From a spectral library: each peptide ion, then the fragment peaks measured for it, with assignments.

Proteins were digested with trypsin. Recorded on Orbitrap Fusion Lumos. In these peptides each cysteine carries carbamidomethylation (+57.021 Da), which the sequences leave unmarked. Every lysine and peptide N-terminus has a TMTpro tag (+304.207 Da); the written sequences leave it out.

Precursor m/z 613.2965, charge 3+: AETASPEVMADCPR
```
#1 223.079,6
#2 226.812,22
#3 226.828,47
#4 227.103,58 (int(PE))
#5 230.172,6
#6 233.180,13
#7 255.145,19 (y2-NH3)
#8 272.172,15 (y2)
#9 286.010,7
#10 299.061,13
#11 300.062,14
#12 305.215,19 (cleaved tag)
#13 323.227,13
#14 326.170,16 (int(PEV))
#15 355.069,23
#16 356.069,35
#17 357.067,44
#18 358.068,51
#19 376.252,13 (b1)
#20 382.710,14
#21 408.233,8
#22 419.994,11
#23 420.992,6
#24 432.202,69 (y3)
#25 451.320,28
#26 477.298,7 (a2)
#27 486.755,10
#28 505.295,27 (b2)
#29 532.340,11
#30 532.842,12
#31 547.231,18 (y4)
#32 581.375,75
#33 581.875,94
#34 588.332,23 (b3-H2O)
#35 606.341,48 (b3)
#36 618.265,76 (y5)
#37 649.388,12 (a4)
#38 661.456,21
#39 677.379,77 (b4)
#40 736.419,16 (a5)
#41 745.394,9
#42 746.403,36 (b5-H2O)
#43 749.306,100 (y6)
#44 764.411,75 (b5)
#45 838.973,7
#46 848.375,74 (y7)
#47 879.474,9
#48 959.411,13 (y8-H2O)
#49 977.418,37 (y8)
#50 990.507,31 (b7)
#51 1001.610,26
#52 1002.603,26
#53 1005.617,17
#54 1064.646,12
#55 1065.618,21
#56 1066.605,23
#57 1070.658,19
#58 1074.464,32 (y9)
#59 1577.872,9
#60 1755.212,7
```
Est. probability: 99%

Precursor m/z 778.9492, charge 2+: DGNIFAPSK
```
#1 226.819,14
#2 230.170,13
#3 233.181,5
#4 285.155,1 (int(GNI))
#5 305.214,9 (cleaved tag)
#6 322.241,1
#7 348.258,3
#8 376.252,7
#9 388.287,4
#10 406.241,2
#11 420.241,20 (b1)
#12 451.320,19 (y1)
#13 474.269,3
#14 477.262,4 (b2)
#15 478.276,2
#16 480.286,2
#17 489.334,2
#18 538.351,9 (y2)
#19 551.320,1
#20 563.309,4 (a3)
#21 591.305,33 (b3)
#22 592.289,3
#23 617.396,4 (y3-H2O)
#24 634.399,2
#25 635.404,100 (y3)
#26 647.440,2
#27 648.444,2
#28 667.395,2
#29 676.393,20 (a4)
#30 704.389,35 (b4)
#31 706.441,34 (y4)
#32 738.432,4
#33 769.933,5
#34 818.492,3
#35 819.491,3
#36 823.463,11 (a5)
#37 851.456,47 (b5)
#38 853.509,22 (y5)
#39 863.495,3
#40 890.530,3
#41 894.497,7 (a6)
#42 904.485,2 (b6-H2O)
#43 905.469,2 (b6-NH3)
#44 910.500,1
#45 922.494,57 (b6)
#46 966.594,4 (y6)
#47 980.532,2
#48 1018.574,1
#49 1019.575,4
#50 1068.586,2
#51 1103.579,2
#52 1106.590,4
#53 1124.592,2
#54 1137.656,7 (y8)
#55 1181.674,2
#56 1252.687,5
#57 1324.721,3
#58 1327.740,5
#59 1378.727,4
#60 1384.743,3
#61 1394.773,3
#62 1395.765,32
#63 1399.770,20
#64 1401.781,25
```
Est. probability: 99%